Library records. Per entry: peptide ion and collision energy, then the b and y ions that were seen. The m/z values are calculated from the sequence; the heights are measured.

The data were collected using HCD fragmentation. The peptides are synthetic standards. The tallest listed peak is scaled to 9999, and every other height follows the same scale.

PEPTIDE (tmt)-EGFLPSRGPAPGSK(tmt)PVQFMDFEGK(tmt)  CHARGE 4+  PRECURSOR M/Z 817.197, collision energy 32
<peaks>
[359.213:1321] [b1+]
[376.276:1698] [y1+]
[416.234:377] [b2+]
[433.297:4716] [y2+]
[508.790:2829] [b7++]
[537.301:944] [b8++]
[562.340:2641] [y3+]
[563.303:1321] [b3+]
[614.021:1698] [b14+++]
[621.346:755] [b10++]
[675.701:377] [y14+++]
[676.387:2641] [b4+]
[679.395:2829] [b16+++]
[699.380:377] [y15+++]
[709.408:6039] [y4+]
[713.866:189] [y10++]
[722.081:5473] [b17+++]
[731.731:377] [y16+++]
[741.899:377] [b13++]
[771.104:3396] [b18+++]
[802.772:189] [y18+++]
[814.784:3962] [b19+++]
[824.435:3208] [y5+]
[853.126:9999] [b20+++]
[860.472:566] [b6+]
[864.133:944] [y20+++]
[892.495:377] [y11++]
[901.828:377] [y21+++]
[902.149:2075] [b21+++]
[920.528:1132] [b14++]
[945.163:2829] [b22+++]
[950.851:377] [y22+++]
[955.476:2264] [y6+]
[964.170:189] [b23+++]
[969.858:1698] [y23+++]
[1013.048:944] [y14++]
[1018.588:566] [b16++]
[1082.618:566] [b17++]
[1097.093:755] [y16++]
[1102.544:1887] [y7+]
[1125.603:1698] [y17++]
[1230.603:755] [y8+]
[1426.724:755] [y10+]
</peaks>

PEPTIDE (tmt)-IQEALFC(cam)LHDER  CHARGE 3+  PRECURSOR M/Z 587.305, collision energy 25
<peaks>
[175.119:1100] [y1+]
[278.627:1500] [y4++]
[304.162:7001] [y2+]
[335.169:900] [y5++]
[343.254:300] [b1+]
[415.185:1899] [y6++]
[419.188:1500] [y3+]
[471.313:500] [b2+]
[488.719:3300] [y7++]
[545.261:800] [y8++]
[556.247:4599] [y4+]
[580.779:600] [y9++]
[600.355:2400] [b3+]
[669.331:3000] [y5+]
[671.393:6298] [b4+]
[709.330:100] [y11++]
[728.876:9999] [b10++]
[784.477:6899] [b5+]
[793.398:1000] [b11++]
[829.362:4699] [y6+]
[931.545:2500] [b6+]
[976.431:3999] [y7+]
[1089.515:700] [y8+]
[1091.576:1200] [b7+]
[1160.552:200] [y9+]
[1204.660:1000] [b8+]
</peaks>

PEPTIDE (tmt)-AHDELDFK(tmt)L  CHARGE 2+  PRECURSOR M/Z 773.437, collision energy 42
<peaks>
[301.207:8100] [b1+]
[438.266:3899] [b2+]
[455.727:200] [b6++]
[489.360:3501] [y2+]
[553.293:9999] [b3+]
[623.337:400] [y8++]
[636.428:6498] [y3+]
[682.336:4899] [b4+]
[707.890:400] [b8++]
[751.455:2500] [y4+]
[795.420:1500] [b5+]
[864.539:1200] [y5+]
[910.447:5297] [b6+]
[993.582:1300] [y6+]
[1057.515:800] [b7+]
[1108.609:1200] [y7+]
[1245.668:600] [y8+]
</peaks>

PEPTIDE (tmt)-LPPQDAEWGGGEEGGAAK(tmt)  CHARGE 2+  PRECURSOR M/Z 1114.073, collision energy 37
<peaks>
[343.254:9999] [b1+]
[376.276:4799] [y1+]
[440.307:1300] [b2+]
[447.313:3401] [y2+]
[518.350:1100] [y3+]
[575.371:1500] [y4+]
[632.393:3999] [y5+]
[665.418:500] [b4+]
[761.435:2199] [y6+]
[780.445:2099] [b5+]
[890.478:700] [y7+]
[894.424:900] [y16++]
[942.950:9599] [y17++]
[947.500:1400] [y8+]
[980.525:900] [b7+]
[1004.521:1999] [y9+]
[1061.542:4799] [y10+]
[1247.622:2400] [y11+]
[1376.664:800] [y12+]
[1447.702:1300] [y13+]
[1562.728:500] [y14+]
[1884.893:500] [y17+]
</peaks>

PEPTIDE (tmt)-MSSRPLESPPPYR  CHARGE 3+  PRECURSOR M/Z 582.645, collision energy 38
<peaks>
[175.119:5000] [y1+]
[266.648:400] [y4++]
[315.174:800] [y5++]
[338.182:200] [y2+]
[346.192:2600] [b4++]
[361.211:800] [b1+]
[394.718:100] [b5++]
[435.235:600] [y3+]
[448.243:800] [b2+]
[451.260:600] [b6++]
[515.781:3000] [b7++]
[528.280:100] [y9++]
[532.288:1800] [y4+]
[535.275:700] [b3+]
[559.297:9999] [b8++]
[606.330:100] [y10++]
[607.824:1100] [b9++]
[629.341:3000] [y5+]
[649.846:100] [y11++]
[656.350:1400] [b10++]
[691.376:200] [b4+]
[693.362:600] [y12++]
[704.876:400] [b11++]
[716.373:2199] [y6+]
[786.408:900] [b12++]
[845.415:900] [y7+]
[958.499:300] [y8+]
[1055.552:1400] [y9+]
</peaks>

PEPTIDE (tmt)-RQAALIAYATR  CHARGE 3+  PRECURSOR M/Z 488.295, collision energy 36
<peaks>
[175.119:9999] [y1+]
[193.639:2400] [b1++]
[257.669:2400] [b2++]
[276.167:1400] [y2+]
[293.187:3701] [b3++]
[328.706:6401] [b4++]
[347.204:2800] [y3+]
[385.248:7099] [b5++]
[386.271:2600] [b1+]
[441.790:6098] [b6++]
[477.308:4699] [b7++]
</peaks>

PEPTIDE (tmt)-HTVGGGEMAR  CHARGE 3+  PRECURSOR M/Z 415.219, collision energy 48
<peaks>
[175.119:4599] [y1+]
[184.118:4899] [b1++]
[234.642:1000] [b2++]
[246.156:1300] [y2+]
[367.229:9999] [b1+]
[377.197:1999] [y3+]
[468.277:1400] [b2+]
[506.239:300] [y4+]
[563.261:400] [y5+]
[620.282:300] [y6+]
[677.304:1400] [y7+]
</peaks>

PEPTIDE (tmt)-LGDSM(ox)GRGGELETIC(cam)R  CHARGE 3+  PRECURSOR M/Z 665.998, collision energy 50
<peaks>
[175.119:9901] [y1+]
[335.150:2500] [y2+]
[343.254:3300] [b1+]
[400.276:3501] [b2+]
[448.234:1500] [y3+]
[515.303:9999] [b3+]
[549.281:3601] [y4+]
[602.335:2600] [b4+]
[624.312:300] [y11++]
[678.324:2600] [y5+]
[791.408:1999] [y6+]
[920.451:500] [y7+]
[977.472:900] [y8+]
[1034.494:2400] [y9+]
</peaks>

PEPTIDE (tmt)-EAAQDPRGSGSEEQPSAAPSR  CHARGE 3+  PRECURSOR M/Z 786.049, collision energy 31
<peaks>
[359.213:100] [b1+]
[744.373:5200] [b5+]
[806.887:9999] [y16++]
[999.467:100] [y20++]
</peaks>

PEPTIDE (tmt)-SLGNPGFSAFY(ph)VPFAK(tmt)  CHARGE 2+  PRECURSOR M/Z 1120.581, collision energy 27
<peaks>
[317.202:800] [b1+]
[376.276:3798] [y1+]
[430.286:1899] [b2+]
[447.313:3798] [y2+]
[487.308:1200] [b3+]
[594.381:300] [y3+]
[601.351:9701] [b4+]
[691.434:9999] [y4+]
[698.403:600] [b5+]
[755.425:700] [b6+]
[790.502:1600] [y5+]
[820.410:1000] [y12++]
[877.431:200] [y13++]
[902.493:2199] [b7+]
[962.484:200] [y15++]
[989.525:1400] [b8+]
[1033.532:900] [y6+]
[1060.562:1800] [b9+]
[1180.600:1300] [y7+]
[1207.631:900] [b10+]
[1251.638:900] [y8+]
[1338.670:1300] [y9+]
[1450.661:1100] [b11+]
[1485.738:400] [y10+]
[1549.729:3501] [b12+]
[1639.812:3601] [y12+]
[1793.850:800] [b14+]
[1810.877:500] [y14+]
[1864.887:500] [b15+]
</peaks>